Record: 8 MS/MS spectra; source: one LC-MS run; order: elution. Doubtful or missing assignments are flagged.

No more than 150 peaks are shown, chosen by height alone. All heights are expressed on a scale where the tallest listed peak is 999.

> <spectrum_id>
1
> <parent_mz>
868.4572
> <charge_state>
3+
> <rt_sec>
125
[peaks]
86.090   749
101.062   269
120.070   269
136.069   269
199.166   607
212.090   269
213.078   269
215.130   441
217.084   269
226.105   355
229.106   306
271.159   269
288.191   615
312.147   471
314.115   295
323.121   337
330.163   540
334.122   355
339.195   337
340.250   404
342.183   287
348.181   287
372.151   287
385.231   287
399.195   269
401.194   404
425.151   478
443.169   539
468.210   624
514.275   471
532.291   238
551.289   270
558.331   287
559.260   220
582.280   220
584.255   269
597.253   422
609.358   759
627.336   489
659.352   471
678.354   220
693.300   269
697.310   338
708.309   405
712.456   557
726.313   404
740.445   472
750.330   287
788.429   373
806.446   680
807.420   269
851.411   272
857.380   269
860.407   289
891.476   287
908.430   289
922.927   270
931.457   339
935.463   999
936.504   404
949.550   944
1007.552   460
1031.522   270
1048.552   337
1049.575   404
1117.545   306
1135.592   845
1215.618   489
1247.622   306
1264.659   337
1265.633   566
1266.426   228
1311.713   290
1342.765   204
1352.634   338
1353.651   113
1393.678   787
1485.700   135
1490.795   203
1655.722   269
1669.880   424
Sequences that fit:
- LLLTGELPKNQEESLEFELELR isolated at M+3 (prob. 60%)
- LLLTGELPKN[+0.9840]QEESLEFELELR isolated at M+2 (prob. 20%)
- LLLTGELPKNQ[+0.9840]EESLEFELELR isolated at M+2 (prob. 5%)
Deamidation and a 13C precursor both add about 1 Da.
Annotated peaks (top candidate): 288.191 [y2] | 659.352 [y5] | 806.446 [y6] | 935.463 [y7] | 1048.552 [y8] | 1135.592 [y9] | 1264.659 [y10] | 1393.678 [y11] | 697.310 [y11^2+] | 340.250 [b3] | 740.445 [b7] | 788.429 [y6-H2O] | 1031.522 [y8-NH3] | 1117.545 [y9-H2O] | 1247.622 [y10-NH3] | 609.358 [b6-H2O] | 712.456 [a7] | 312.147 [int. ESL-H2O] | 330.163 [int. ESL] | 372.151 [int. NQE] | 401.194 [int. LTGE]

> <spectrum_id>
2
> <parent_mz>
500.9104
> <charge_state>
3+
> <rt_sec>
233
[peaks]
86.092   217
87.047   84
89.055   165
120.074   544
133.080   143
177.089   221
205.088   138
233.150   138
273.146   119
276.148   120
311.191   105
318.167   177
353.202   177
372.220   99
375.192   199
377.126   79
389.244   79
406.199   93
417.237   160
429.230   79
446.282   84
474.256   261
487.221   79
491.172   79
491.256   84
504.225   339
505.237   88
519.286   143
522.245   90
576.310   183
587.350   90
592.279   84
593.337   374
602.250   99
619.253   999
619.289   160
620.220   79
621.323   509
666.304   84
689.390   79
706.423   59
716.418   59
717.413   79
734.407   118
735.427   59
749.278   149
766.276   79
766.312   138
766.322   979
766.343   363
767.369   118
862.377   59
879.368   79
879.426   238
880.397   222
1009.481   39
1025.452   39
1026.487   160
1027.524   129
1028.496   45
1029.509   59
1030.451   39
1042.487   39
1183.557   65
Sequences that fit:
- GFLGVFLFDNNEK isolated at M+1 (prob. 90%)
Calculated mass: 1498.7456 Da
Annotated peaks: 276.148 [y2] | 504.225 [y4] | 619.253 [y5] | 766.343 [y6] | 879.426 [y7] | 1026.487 [y8] | 205.088 [b2] | 318.167 [b3] | 375.192 [b4] | 474.256 [b5] | 621.323 [b6] | 734.407 [b7] | 749.278 [y6-NH3] | 862.377 [y7-NH3] | 505.237 [y8-NH3^2+] | 716.418 [b7-H2O] | 593.337 [a6] | 417.237 [int. FLGV] | 491.172 [int. FDNN] | 86.092 [L/I immonium] | 717.413 [b7-H2O isotope]

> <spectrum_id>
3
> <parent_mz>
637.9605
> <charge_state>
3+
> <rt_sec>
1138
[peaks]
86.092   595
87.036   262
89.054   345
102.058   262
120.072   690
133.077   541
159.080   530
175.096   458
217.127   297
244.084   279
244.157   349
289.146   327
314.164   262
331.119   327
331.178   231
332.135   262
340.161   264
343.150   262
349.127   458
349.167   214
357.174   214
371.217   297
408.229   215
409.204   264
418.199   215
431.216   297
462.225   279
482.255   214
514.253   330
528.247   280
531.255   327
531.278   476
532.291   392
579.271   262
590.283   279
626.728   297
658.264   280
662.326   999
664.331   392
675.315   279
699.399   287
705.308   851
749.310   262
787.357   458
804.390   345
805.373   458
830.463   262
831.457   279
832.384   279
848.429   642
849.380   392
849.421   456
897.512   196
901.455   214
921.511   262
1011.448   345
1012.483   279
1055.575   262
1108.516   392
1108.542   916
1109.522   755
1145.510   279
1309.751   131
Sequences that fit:
- NSFLQDVPYWMLQN[+0.9840]R (prob. 50%)
- NSFLQDVPYWMLQ[+0.9840]NR (prob. 45%)
Too few site-determining ions to place the modification firmly.
Annotated peaks (top candidate): 418.199 [y3] | 531.278 [y4] | 662.326 [y5] | 848.429 [y6] | 1011.448 [y7] | 1108.516 [y8] | 462.225 [b4] | 590.283 [b5] | 705.308 [b6] | 804.390 [b7] | 901.455 [b8] | 514.253 [y4-NH3] | 332.135 [b3-NH3] | 787.357 [b7-NH3] | 357.174 [int. LQD] | 849.421 [y6 isotope]

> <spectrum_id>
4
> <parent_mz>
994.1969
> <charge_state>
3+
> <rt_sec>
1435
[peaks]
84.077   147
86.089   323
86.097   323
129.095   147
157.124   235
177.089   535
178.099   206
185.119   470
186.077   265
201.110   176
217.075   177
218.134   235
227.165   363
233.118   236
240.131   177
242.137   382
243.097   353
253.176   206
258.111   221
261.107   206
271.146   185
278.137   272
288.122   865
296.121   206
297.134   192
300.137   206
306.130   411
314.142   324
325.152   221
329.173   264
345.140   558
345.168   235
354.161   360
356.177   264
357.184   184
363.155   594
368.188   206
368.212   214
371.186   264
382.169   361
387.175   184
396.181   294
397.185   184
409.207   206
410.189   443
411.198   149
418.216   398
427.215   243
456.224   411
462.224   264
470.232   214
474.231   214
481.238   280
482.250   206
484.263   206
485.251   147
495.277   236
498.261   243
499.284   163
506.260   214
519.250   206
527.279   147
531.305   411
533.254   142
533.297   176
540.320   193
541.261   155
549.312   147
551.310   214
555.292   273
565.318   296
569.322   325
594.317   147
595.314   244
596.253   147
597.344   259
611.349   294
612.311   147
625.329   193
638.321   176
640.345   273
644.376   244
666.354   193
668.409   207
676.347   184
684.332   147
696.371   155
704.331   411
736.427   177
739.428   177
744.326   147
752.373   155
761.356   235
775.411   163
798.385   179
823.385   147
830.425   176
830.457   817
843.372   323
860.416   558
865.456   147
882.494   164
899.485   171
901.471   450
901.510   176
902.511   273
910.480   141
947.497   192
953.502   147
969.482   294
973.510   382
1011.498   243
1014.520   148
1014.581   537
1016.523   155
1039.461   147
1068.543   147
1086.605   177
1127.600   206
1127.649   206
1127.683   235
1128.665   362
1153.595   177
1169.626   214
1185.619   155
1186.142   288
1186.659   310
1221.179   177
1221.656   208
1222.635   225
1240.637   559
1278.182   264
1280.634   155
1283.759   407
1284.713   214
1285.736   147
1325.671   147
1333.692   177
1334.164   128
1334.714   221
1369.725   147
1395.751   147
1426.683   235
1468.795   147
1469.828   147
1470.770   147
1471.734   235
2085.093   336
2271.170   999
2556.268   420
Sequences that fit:
- IALQNAVSVSSLLLTTEATVHEIKE[+57.0215]EK (prob. 10%)
- IALQNAVSVSSLLLTTEATVHEIKEE[+57.0215]K (prob. 10%)
- IALQNAVSVSSLLLTTEATVH[+57.0215]EIKEEK (prob. 10%)
- another sequence or form (prob. 70%)
Too few site-determining ions to place the modification firmly.
Annotated peaks (top candidate): 462.224 [y3] | 969.482 [y7] | 485.251 [y7^2+] | 1068.543 [y8] | 1169.626 [y9] | 1240.637 [y10] | 1369.725 [y11] | 1470.770 [y12] | 899.485 [y15^2+] | 2085.093 [y18] | 2271.170 [y20] | 1185.619 [y21^2+] | 1221.179 [y22^2+] | 1278.182 [y23^2+] | 540.320 [b5] | 611.349 [b6] | 1222.635 [y10-H2O] | 612.311 [y10-NH3^2+] | 676.347 [y11-H2O^2+] | 947.497 [y16-NH3^2+] | 1127.600 [y20-NH3^2+] | 1333.692 [y24-NH3^2+] | 594.317 [b6-NH3] | 86.097 [L/I immonium]

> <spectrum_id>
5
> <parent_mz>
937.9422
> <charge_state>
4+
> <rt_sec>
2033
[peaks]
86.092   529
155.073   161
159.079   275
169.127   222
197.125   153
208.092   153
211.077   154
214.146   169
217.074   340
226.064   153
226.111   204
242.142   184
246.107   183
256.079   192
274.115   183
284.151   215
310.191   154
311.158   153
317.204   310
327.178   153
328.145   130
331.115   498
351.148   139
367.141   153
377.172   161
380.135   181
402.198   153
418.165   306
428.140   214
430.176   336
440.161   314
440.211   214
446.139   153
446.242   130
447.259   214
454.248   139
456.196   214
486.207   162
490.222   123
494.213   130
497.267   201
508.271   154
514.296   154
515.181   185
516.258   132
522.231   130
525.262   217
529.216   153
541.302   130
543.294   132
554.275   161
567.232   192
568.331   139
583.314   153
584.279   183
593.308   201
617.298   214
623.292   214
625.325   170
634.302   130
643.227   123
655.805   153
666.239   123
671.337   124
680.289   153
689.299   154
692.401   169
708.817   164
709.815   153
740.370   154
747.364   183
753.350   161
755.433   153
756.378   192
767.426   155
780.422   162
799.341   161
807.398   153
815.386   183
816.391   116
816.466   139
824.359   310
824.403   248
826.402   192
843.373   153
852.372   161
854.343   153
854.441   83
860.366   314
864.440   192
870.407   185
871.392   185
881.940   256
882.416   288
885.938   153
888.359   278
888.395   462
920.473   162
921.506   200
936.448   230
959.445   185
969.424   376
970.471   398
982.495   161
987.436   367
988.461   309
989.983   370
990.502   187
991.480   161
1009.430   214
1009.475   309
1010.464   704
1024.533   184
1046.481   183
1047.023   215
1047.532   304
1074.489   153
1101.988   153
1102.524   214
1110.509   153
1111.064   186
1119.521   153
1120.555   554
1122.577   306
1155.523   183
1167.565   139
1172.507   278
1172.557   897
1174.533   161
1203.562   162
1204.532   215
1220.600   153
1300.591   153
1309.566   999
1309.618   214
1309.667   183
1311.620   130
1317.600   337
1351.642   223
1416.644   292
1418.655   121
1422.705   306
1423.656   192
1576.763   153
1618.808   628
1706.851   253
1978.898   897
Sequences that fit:
- N[+0.9840]GSWSQGGLVSENVLQISEGSPVLHYGQAC[+57.0215]FEGLK (prob. 80%)
- another sequence or form (prob. 20%)
Annotated peaks: 593.308 [y5] | 753.350 [y6] | 377.172 [y6^2+] | 824.403 [y7] | 1009.475 [y9] | 1172.557 [y10] | 1309.618 [y11] | 1422.705 [y12] | 1618.808 [y14] | 881.940 [y16^2+] | 1978.898 [y18] | 989.983 [y18^2+] | 1046.481 [y19^2+] | 1110.509 [y20^2+] | 888.395 [b9] | 987.436 [b10] | 1074.489 [b11] | 1203.562 [b12] | 1317.600 [b13] | 1416.644 [b14] | 807.398 [y7-NH3] | 991.480 [y9-H2O] | 1155.523 [y10-NH3] | 428.140 [b4-H2O] | 515.181 [b5-H2O] | 643.227 [b6-H2O] | 870.407 [b9-H2O] | 871.392 [b9-NH3] | 969.424 [b10-H2O] | 1300.591 [b13-NH3] | 486.207 [int. HYGQ]

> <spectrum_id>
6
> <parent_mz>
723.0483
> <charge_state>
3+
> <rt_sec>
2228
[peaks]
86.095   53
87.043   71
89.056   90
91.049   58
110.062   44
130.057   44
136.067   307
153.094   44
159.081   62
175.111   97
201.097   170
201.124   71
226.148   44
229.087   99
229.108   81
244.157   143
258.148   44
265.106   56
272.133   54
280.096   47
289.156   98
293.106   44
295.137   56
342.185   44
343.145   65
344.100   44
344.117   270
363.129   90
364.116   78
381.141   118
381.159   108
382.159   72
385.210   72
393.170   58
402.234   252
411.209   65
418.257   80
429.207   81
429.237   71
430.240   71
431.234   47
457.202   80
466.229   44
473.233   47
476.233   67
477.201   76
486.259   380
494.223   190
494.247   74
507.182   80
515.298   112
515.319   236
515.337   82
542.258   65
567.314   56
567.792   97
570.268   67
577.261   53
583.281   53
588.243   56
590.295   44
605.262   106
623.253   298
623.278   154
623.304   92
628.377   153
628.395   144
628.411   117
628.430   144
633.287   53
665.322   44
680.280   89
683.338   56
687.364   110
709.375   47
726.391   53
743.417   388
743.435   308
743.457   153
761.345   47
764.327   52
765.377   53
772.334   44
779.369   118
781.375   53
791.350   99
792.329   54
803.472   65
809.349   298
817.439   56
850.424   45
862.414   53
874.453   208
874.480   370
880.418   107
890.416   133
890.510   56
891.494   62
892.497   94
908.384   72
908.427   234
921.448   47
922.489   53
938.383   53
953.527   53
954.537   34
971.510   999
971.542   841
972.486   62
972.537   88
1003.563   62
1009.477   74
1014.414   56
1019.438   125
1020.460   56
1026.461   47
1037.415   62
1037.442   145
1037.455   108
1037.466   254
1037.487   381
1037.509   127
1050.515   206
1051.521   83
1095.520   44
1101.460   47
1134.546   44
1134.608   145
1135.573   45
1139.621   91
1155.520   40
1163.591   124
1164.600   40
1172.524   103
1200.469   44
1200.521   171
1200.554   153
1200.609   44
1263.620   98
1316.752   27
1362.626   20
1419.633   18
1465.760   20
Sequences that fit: unknown

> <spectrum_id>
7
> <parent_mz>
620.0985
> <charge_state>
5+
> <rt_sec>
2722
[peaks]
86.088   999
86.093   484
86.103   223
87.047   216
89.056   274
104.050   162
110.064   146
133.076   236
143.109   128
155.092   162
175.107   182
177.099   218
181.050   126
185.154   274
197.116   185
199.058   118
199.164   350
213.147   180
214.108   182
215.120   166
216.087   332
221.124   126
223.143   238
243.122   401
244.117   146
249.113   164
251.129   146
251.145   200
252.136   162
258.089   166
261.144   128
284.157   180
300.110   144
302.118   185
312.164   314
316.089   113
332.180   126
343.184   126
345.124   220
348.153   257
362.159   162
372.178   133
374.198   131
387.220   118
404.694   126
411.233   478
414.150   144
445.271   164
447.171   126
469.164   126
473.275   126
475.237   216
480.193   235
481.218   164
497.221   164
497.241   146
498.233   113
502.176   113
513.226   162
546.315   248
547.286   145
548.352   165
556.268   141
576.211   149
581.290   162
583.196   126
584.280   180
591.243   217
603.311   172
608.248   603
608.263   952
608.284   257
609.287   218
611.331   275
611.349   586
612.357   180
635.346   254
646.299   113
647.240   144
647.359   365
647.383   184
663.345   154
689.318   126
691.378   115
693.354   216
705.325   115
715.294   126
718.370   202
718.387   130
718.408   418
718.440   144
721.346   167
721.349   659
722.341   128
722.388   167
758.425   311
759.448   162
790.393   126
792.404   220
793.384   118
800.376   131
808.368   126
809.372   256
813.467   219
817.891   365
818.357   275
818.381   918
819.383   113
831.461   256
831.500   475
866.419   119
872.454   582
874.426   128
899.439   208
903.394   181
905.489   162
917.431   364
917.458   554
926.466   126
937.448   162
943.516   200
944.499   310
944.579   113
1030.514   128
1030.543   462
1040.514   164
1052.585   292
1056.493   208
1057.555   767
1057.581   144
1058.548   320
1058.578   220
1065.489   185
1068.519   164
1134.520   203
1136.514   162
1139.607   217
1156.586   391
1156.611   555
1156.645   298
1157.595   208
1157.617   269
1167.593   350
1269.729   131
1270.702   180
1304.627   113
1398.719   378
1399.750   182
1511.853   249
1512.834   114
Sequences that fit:
- HIDNQISQESVDSMIEIVNANFSLVHR isolated at M+1 (prob. 85%)
- another sequence or form (prob. 15%)
Calculated mass: 3094.5142 Da
Annotated peaks: 312.164 [y2] | 411.233 [y3] | 611.349 [y5] | 758.425 [y6] | 872.454 [y7] | 943.516 [y8] | 1057.555 [y9] | 1156.611 [y10] | 1269.729 [y11] | 635.346 [y11^2+] | 1398.719 [y12] | 1511.853 [y13] | 792.404 [y21^3+] | 251.145 [b2] | 608.284 [b5] | 721.349 [b6] | 808.368 [b7] | 404.694 [b7^2+] | 1065.489 [b9] | 926.466 [y8-NH3] | 1040.514 [y9-NH3] | 1139.607 [y10-NH3] | 691.378 [y12-NH3^2+] | 348.153 [b3-H2O] | 591.243 [b5-NH3] | 790.393 [b7-H2O] | 1134.520 [b10-H2O] | 1068.519 [b19-NH3^2+] | 693.354 [a6] | 86.093 [L/I immonium] | 104.050 [M immonium] | 609.287 [b5 isotope] | 612.357 [y5 isotope] | 722.341 [b6 isotope] | 809.372 [b7 isotope] | 1058.548 [y9 isotope] | 1157.595 [y10 isotope] | 1157.617 [y10 isotope] | 1512.834 [y13 isotope]

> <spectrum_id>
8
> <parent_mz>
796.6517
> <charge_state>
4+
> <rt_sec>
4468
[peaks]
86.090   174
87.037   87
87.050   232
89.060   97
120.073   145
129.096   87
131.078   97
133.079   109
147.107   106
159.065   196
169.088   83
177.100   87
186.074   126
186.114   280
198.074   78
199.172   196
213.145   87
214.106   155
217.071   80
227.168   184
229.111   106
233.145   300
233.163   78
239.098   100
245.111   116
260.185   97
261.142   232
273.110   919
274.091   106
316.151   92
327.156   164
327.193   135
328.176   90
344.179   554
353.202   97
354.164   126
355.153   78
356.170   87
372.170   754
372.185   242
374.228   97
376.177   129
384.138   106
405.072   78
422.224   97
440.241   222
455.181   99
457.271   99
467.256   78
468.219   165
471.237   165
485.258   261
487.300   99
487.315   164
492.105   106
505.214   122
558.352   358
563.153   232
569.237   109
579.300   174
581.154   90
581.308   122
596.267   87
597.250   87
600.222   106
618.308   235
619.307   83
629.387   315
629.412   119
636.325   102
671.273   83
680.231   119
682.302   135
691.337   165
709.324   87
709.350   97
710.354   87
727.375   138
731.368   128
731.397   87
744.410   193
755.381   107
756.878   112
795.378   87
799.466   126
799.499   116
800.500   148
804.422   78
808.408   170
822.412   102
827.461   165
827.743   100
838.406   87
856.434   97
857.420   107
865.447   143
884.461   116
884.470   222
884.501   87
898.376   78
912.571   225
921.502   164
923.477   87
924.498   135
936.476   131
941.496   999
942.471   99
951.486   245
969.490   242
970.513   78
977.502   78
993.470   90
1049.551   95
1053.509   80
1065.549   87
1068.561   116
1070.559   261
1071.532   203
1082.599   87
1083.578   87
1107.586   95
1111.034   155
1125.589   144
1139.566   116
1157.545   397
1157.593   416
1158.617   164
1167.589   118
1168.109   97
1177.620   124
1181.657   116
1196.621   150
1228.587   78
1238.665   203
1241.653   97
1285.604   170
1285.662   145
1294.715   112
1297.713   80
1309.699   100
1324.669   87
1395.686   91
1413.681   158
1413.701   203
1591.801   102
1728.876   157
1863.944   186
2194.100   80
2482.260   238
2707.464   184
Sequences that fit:
- SEHNILEIFKSKDFGEIAM[+15.9949]LNCQLLFK (prob. 60%)
- another sequence or form (prob. 40%)
Annotated peaks: 865.447 [y7] | 1125.589 [y9] | 1196.621 [y10] | 1309.699 [y11] | 936.476 [b8] | 1083.578 [b9] | 1065.549 [b9-H2O] | 1728.876 [b15-NH3]

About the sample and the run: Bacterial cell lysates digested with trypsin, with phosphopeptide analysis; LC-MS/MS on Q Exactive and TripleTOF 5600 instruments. Recorded for this sample: organism: Helicobacter pylori. Digestion protease: trypsin.